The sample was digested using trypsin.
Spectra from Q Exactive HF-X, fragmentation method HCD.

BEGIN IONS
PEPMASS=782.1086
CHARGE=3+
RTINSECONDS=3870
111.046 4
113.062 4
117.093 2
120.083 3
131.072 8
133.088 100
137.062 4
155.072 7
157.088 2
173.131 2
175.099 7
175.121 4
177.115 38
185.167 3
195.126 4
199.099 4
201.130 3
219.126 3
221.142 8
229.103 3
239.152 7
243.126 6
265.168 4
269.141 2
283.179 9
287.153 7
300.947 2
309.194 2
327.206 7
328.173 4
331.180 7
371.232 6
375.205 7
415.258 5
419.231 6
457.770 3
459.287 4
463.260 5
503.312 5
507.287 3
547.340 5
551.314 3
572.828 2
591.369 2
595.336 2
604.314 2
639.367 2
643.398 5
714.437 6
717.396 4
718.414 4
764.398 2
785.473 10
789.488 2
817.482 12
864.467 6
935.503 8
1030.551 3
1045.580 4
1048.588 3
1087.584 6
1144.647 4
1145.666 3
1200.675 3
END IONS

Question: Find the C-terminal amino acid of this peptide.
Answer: R = arginine.

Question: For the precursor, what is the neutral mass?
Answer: The value is 2343.304 Da, the product of (m/z − 1.00728) and 3.

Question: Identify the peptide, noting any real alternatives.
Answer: RVAPFFVPMVIGNMAAGNIAIR
P(correct): 0.98

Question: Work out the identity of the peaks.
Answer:
120.083	imm(F)
175.121	y1
239.152	b2-NH3
457.770	b8++
572.828	b10++
643.398	y6
714.437	y7
718.414	b6
785.473	y8
789.488	a7
817.482	b7
1030.551	y10
1045.580	b9
1087.584	y11
1144.647	b10
1200.675	y12
Looks chimeric with: SLEDALAFIEAGATR, 2+, precursor 782.41. Ions: y6 604.314, y7 717.396, y8 864.467, y9 935.503, y10 1048.588